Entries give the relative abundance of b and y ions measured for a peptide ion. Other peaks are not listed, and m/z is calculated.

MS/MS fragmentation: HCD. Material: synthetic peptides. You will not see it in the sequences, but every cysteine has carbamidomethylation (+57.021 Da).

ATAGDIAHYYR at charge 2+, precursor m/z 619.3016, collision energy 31
173.092 40.0 b2, 175.119 16.0 y1, 301.151 2.0 b4, 338.182 20.0 y2, 355.174 8.0 y5^2, 411.716 13.0 y6^2, 416.178 18.0 b5, 469.230 9.0 y7^2, 497.741 44.0 y8^2, 501.246 36.0 y3,
529.262 4.0 b6, 532.246 1.0 b10^2, 533.259 85.0 y9^2, 583.783 40.0 y10^2, 600.299 3.0 b7, 638.305 63.0 y4, 709.342 100.0 y5, 737.358 7.0 b8, 822.426 46.0 y6, 900.421 4.0 b9,
937.453 23.0 y7, 994.474 73.0 y8, 1063.484 3.0 b10, 1065.511 79.0 y9, 1166.559 5.0 y10

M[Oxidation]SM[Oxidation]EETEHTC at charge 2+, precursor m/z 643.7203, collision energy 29
179.048 28.0 y1, 235.075 82.0 b2, 280.096 100.0 y2, 382.110 37.0 b3, 417.155 44.0 y3, 546.198 40.0 y4, 647.245 92.0 y5, 776.288 88.0 y6, 905.331 98.0 y7, 1052.366 66.0 y8,
1139.398 38.0 y9

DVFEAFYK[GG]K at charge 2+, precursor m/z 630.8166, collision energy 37
147.113 8.0 y1, 215.103 61.0 b2, 362.171 16.0 b3, 389.251 100.0 y2, 491.214 6.0 b4, 552.314 63.0 y3, 562.251 2.0 b5, 699.382 47.0 y4, 770.420 80.0 y5, 899.462 39.0 y6,
1046.531 28.0 y7